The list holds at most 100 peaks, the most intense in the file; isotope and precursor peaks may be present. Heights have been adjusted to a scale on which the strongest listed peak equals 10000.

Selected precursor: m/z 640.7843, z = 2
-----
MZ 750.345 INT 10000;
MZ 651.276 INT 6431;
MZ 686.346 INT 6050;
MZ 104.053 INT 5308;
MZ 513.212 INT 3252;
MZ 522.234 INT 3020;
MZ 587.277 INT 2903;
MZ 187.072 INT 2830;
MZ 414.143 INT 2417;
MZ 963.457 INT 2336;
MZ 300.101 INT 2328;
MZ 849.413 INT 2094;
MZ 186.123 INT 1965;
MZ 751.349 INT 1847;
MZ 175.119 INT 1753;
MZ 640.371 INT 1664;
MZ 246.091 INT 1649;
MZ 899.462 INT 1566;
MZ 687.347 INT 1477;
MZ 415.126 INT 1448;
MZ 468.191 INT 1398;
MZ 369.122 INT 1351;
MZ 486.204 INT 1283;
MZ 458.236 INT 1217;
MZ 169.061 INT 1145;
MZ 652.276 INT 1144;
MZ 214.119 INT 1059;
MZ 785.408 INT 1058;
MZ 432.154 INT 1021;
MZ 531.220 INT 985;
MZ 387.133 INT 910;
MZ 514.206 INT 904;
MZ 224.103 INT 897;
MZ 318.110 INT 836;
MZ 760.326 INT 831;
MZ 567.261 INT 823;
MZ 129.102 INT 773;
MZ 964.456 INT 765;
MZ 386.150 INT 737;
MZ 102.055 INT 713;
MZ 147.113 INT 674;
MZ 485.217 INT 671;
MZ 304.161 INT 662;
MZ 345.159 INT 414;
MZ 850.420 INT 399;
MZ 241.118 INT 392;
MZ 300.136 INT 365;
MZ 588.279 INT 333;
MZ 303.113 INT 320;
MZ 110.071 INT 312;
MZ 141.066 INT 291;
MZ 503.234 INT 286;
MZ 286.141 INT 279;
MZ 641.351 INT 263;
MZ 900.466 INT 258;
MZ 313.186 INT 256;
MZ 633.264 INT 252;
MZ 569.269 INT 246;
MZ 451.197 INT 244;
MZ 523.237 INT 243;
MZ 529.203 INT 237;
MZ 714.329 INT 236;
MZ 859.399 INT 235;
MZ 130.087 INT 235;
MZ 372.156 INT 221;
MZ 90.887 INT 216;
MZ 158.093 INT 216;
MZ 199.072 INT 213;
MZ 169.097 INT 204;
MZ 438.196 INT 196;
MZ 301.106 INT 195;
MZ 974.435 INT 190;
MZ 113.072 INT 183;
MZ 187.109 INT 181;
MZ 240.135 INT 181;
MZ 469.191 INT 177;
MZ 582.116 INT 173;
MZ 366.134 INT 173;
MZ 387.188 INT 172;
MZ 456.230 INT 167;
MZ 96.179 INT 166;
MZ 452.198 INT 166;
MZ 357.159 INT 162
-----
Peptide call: EGMNVVEAM(ox)ER - secure, 99%
Modified residues: oxidation on M9
Theoretical neutral mass: 1279.5537 Da
Precursor mass error: +0.3 ppm
Explained intensity: 79%
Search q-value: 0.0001
Neutral mass: 1279.554 Da
Residues whose order the peaks leave open: E1-G2
Peaks accounted for: 102.055 a1, 104.053 M immonium, 158.093 y1-NH3, 169.061 b2-H2O, 175.119 y1, 186.123 internal NV-CO, 187.072 b2, 214.119 internal NV, 246.091 internal MN, 300.101 b3-H2O, 301.106 b3-H2O M+1, 303.113 internal GMN, 304.161 y2, 313.186 internal NVV, 318.110 b3, 345.159 internal MNV, 414.143 b4-H2O, 415.126 b4-NH3, 432.154 b4, 451.197 y3, 458.236 y4-CH4SO, 513.212 b5-H2O, 522.234 y4, 523.237 y4 M+1, 531.220 b5, 567.261 y10-H2O 2+, 587.277 y5-CH4SO, 588.279 y5-CH4SO M+1, 633.264 y5-H2O, 651.276 y5, 652.276 y5 M+1, 686.346 y6-CH4SO, 687.347 y6-CH4SO M+1, 750.345 y6, 751.349 y6 M+1, 849.413 y7, 850.420 y7 M+1, 899.462 y8-CH4SO, 900.466 y8-CH4SO M+1, 963.457 y8, 964.456 y8 M+1

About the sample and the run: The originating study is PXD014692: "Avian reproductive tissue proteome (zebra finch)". The sample was sourced from Taeniopygia guttata. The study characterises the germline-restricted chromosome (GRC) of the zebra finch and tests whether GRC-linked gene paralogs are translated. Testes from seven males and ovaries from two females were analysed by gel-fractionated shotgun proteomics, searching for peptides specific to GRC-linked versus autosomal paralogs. Sample conditions: run type: fraction series; extract: RIPA buffer protein extract, SDS-PAGE in-gel tryptic digest. Digestion: trypsin. MS2 spectra: HCD, acquired on Q Exactive.